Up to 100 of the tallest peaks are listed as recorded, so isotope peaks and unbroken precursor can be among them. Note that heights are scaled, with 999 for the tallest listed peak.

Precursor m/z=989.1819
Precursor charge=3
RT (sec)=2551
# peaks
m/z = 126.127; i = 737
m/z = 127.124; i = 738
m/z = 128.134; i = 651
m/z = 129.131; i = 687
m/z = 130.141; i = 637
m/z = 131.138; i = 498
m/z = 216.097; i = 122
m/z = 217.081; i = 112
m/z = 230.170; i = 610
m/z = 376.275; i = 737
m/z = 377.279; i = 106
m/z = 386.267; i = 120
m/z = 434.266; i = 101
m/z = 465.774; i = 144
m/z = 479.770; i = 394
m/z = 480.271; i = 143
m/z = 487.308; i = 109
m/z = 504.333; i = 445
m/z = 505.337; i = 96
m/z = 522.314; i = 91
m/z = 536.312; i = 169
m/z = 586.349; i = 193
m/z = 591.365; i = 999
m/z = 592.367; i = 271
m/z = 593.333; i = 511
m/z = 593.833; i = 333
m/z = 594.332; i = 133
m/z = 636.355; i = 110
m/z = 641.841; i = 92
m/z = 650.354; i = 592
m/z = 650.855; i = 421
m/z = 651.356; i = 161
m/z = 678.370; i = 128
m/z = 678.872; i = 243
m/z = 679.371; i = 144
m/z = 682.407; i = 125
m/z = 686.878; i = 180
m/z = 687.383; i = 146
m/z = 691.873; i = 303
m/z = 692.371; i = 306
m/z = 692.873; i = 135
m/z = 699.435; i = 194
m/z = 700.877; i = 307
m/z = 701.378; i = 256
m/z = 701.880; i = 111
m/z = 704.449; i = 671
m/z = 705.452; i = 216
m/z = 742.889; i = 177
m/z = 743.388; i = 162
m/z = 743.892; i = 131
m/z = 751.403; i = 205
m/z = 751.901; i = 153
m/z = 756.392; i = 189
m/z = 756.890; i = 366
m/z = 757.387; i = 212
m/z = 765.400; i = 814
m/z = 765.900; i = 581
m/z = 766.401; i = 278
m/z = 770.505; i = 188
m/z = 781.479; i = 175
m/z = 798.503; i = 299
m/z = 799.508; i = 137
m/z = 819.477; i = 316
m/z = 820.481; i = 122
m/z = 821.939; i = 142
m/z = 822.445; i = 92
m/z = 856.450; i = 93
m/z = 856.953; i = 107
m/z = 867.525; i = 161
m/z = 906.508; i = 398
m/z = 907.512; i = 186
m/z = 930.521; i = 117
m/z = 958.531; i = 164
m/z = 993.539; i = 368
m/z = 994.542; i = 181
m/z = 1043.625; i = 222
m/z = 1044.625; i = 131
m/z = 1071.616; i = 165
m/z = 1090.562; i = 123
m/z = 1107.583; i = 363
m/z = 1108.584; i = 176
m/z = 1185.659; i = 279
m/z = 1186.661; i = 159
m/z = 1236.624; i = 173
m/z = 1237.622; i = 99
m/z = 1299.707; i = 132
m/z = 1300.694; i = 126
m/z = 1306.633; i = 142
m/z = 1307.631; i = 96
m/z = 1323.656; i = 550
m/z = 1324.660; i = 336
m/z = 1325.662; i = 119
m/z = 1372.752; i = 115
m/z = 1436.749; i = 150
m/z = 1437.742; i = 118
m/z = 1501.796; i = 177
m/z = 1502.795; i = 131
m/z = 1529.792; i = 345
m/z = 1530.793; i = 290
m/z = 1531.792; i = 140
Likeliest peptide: [+229.1629]-RAELVC[+57.0215]LNNTEISENSSDLSQK[+229.1629], 99%
Modifications: a TMT 6/10/11-plex tag on the N-terminus, carbamidomethylation on C6 and a TMT 6/10/11-plex tag on K22 | Mass error: +0.4 ppm | Backbone bonds with an ion: 20 of 21 | Source protein: Ankycorbin (RAI14, Q9P0K7) | Neutral mass: 2964.524 Da | Order taken from the database: A2-E3
Labelled peaks: 126.127 -> reporter, 127.124 -> reporter, 128.134 -> reporter, 129.131 -> reporter, 130.141 -> reporter, 131.138 -> reporter, 216.097 -> int(NT), 217.081 -> int(SE), 230.170 -> whole tag, 376.275 -> y1, 377.279 -> y1 iso1, 386.267 -> b1, 479.770 -> b6(2+), 480.271 -> b6(2+) iso1, 487.308 -> y2-17, 504.333 -> y2, 505.337 -> y2 iso1, 536.312 -> b7(2+), 586.349 -> b3, 591.365 -> y3, 592.367 -> y3 iso1, 593.333 -> b8(2+), 593.833 -> b8(2+) iso1, 594.332 -> b8(2+) iso2, 641.841 -> b9-17(2+), 650.354 -> b9(2+), 650.855 -> b9(2+) iso1, 651.356 -> b9(2+) iso2, 682.407 -> b4-17, 691.873 -> b10-18(2+), 692.371 -> b10-17(2+), 692.873 -> b10-17(2+) iso1, 699.435 -> b4, 700.877 -> b10(2+), 701.378 -> b10(2+) iso1, 701.880 -> b10(2+) iso2, 704.449 -> y4, 705.452 -> y4 iso1, 756.392 -> b11-18(2+), 756.890 -> b11-17(2+), 757.387 -> b11-17(2+) iso1, 765.400 -> b11(2+), 765.900 -> b11(2+) iso1, 766.401 -> b11(2+) iso2, 770.505 -> a5, 781.479 -> b5-17, 798.503 -> b5, 799.508 -> b5 iso1, 819.477 -> y5, 820.481 -> y5 iso1, 821.939 -> b12(2+), 822.445 -> b12(2+) iso1, 856.450 -> b13-18(2+), 856.953 -> b13-18(2+) iso1, 906.508 -> y6, 907.512 -> y6 iso1, 958.531 -> b6, 993.539 -> y7, 994.542 -> y7 iso1, 1043.625 -> a7, 1044.625 -> a7 iso1, 1071.616 -> b7, 1090.562 -> y8-17, 1107.583 -> y8, 1108.584 -> y8 iso1, 1185.659 -> b8, 1186.661 -> b8 iso1, 1236.624 -> y9, 1237.622 -> y9 iso1, 1299.707 -> b9, 1306.633 -> y10-17, 1307.631 -> y10-17 iso1, 1323.656 -> y10, 1324.660 -> y10 iso1, 1325.662 -> y10 iso2, 1436.749 -> y11, 1437.742 -> y11 iso1, 1501.796 -> a11, 1502.795 -> a11 iso1, 1529.792 -> b11, 1530.793 -> b11 iso1, 1531.792 -> b11 iso2

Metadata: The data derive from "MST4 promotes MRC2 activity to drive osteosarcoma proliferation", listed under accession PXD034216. Sample source (organism): Homo sapiens. Experimental condition: strain: SaOS-2; material: osteosarcoma cells; tmt mix: MST4 overexpression and empty vector control, three replicates each. Protein digestion was performed with trypsin. Tandem mass spectra were obtained on Orbitrap Fusion by means of HCD fragmentation.